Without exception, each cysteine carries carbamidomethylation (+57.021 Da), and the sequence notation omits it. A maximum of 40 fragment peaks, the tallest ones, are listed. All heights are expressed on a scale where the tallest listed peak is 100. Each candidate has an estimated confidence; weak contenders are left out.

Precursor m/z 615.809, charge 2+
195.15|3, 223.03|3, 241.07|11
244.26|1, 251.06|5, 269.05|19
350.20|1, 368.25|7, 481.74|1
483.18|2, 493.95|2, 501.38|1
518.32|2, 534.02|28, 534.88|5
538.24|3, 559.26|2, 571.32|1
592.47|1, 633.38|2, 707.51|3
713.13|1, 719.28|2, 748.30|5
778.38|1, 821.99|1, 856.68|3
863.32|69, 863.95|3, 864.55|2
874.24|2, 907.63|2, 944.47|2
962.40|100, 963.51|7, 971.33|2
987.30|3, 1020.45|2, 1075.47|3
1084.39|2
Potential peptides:
  [+42.0106]-ILVDDDEELK (prob. 0.60)
  something else (prob. 0.40)
Observed mass: 1229.603 Da
Peaks accounted for: 962.40: y8; 863.32: y7; 269.05: b2; 241.07: a2; 368.25: b3; 963.51: y8 isotope; 748.30: y6; 251.06: b2-H2O; 538.24: y9^2; 1075.47: y9; 633.38: y5; 350.20: b3-H2O

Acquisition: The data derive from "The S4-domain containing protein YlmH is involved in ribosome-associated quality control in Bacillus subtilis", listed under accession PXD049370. Sample species: Bacillus subtilis subsp. subtilis str. 168. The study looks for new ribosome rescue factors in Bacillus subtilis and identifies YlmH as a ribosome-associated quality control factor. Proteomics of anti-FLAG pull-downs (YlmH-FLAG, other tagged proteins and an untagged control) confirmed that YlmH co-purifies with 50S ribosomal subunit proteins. Sample conditions: strain: 168; material: cells; medium: LB; extract: anti-FLAG affinity pull-down, in-gel tryptic digest. The sample was digested using trypsin. Acquisition was done on Q Exactive Plus. MS2 resolution: low (0.5 m/z tolerance).